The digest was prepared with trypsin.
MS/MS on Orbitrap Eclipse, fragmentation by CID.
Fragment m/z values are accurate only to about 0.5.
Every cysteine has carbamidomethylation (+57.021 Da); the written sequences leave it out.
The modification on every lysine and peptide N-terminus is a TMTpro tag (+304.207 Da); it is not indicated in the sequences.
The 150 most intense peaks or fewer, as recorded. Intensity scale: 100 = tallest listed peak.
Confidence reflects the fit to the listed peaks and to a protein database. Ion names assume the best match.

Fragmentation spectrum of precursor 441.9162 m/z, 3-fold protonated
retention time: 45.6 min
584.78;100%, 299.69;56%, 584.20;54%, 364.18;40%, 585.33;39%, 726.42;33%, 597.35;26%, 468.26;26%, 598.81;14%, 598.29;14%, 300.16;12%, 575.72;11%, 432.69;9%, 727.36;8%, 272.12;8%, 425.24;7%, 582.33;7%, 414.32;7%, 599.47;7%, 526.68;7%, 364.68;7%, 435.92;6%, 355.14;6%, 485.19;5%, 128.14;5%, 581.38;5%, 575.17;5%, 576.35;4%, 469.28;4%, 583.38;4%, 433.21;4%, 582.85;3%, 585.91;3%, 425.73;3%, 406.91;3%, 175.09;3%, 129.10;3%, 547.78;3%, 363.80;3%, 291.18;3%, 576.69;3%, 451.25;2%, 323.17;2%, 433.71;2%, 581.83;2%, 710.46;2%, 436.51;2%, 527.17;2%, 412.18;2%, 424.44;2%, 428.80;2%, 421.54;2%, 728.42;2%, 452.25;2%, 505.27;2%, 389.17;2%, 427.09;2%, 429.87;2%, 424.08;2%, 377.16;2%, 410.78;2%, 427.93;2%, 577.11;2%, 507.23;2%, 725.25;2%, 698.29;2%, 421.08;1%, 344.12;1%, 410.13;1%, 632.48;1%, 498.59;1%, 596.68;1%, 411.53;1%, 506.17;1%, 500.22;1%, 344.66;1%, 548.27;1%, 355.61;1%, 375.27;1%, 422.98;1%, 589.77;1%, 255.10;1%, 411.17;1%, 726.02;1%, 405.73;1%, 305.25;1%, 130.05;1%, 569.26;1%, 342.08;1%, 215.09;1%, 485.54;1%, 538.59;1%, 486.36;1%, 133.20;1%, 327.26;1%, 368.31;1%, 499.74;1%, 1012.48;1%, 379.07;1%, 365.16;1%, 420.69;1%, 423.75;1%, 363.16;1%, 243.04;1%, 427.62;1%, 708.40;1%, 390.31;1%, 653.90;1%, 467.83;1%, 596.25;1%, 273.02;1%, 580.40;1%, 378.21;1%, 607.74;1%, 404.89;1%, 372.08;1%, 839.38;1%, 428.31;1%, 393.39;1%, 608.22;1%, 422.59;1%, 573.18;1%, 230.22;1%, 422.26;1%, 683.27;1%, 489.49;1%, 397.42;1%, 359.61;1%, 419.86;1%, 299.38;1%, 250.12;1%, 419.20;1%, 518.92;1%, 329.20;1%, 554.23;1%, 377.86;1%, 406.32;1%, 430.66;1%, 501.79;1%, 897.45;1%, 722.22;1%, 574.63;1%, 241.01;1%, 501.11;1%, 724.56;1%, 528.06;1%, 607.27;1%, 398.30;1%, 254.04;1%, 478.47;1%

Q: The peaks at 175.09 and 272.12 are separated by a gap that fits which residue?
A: Delta = 97.03; match: proline (P) (residue mass 97.05).

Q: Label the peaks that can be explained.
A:
175.09: y1
272.12: y2
485.19: y4
299.69: y5^2
364.18: y6^2
428.80: y7^2
468.26: b1
597.35: b2
726.42: b3
526.68: b6^2
575.72: b7^2
469.28: b1 13C

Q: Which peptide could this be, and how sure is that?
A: YEELGRPR (confidence 0.99)